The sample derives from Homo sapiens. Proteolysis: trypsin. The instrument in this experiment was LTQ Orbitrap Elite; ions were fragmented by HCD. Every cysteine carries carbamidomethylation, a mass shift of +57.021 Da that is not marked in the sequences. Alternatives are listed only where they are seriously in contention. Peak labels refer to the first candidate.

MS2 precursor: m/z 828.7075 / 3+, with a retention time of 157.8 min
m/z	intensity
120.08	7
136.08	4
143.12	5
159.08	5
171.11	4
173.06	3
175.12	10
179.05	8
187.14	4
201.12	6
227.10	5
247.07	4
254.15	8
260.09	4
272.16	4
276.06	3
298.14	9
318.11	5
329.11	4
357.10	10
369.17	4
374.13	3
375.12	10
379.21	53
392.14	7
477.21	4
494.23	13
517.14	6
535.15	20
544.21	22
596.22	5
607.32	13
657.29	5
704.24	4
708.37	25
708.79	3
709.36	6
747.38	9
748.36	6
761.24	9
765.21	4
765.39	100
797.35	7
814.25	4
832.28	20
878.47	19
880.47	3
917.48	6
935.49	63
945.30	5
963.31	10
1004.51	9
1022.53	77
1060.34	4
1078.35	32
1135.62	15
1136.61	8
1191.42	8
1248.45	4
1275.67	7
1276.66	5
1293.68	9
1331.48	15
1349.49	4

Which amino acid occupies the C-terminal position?
R = arginine.

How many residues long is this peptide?
A total of 24 residues.

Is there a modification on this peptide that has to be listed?
None.

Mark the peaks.
175.12 = y1+, 379.21 = y3+, 494.23 = y4+, 607.32 = y5+, 708.37 = y6+, 765.39 = y7+, 878.47 = y8+, 935.49 = y9+, 1022.53 = y10+, 1293.68 = y13+, 173.06 = b2+, 260.09 = b3+, 375.12 = b4+, 535.15 = b5+, 761.24 = b7+, 832.28 = b8+, 963.31 = b9+, 1078.35 = b10+, 1191.42 = b11+, 1248.45 = b12+, 1349.49 = b13+, 477.21 = y4-NH3+, 747.38 = y7-H2O+, 748.36 = y7-NH3+, 917.48 = y9-H2O+, 1004.51 = y10-H2O+, 1275.67 = y13-H2O+, 1276.66 = y13-NH3+, 357.10 = b4-H2O+, 517.14 = b5-H2O+, 945.30 = b9-H2O+, 1060.34 = b10-H2O+, 1331.48 = b13-H2O+, 143.12 = internal LG-CO, 159.08 = internal GT, 171.11 = internal LG, 201.12 = internal LS, 227.10 = internal PE, 247.07 = internal MD, 254.15 = internal LGT-H2O, 272.16 = internal LGT, 276.06 = internal DC, 298.14 = internal PEA, 318.11 = internal AMD, 544.21 = internal PEAMD, 657.29 = internal PEAMDL, 120.08 = immonium F

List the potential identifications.
DGSDCPEAMDLGTLSGIGTLDGFR
Estimated confidence: 99%

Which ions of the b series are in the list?
b2, b3, b4, b5, b7, b8, b9, b10, b11, b12 and b13.

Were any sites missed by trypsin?
Count: 0.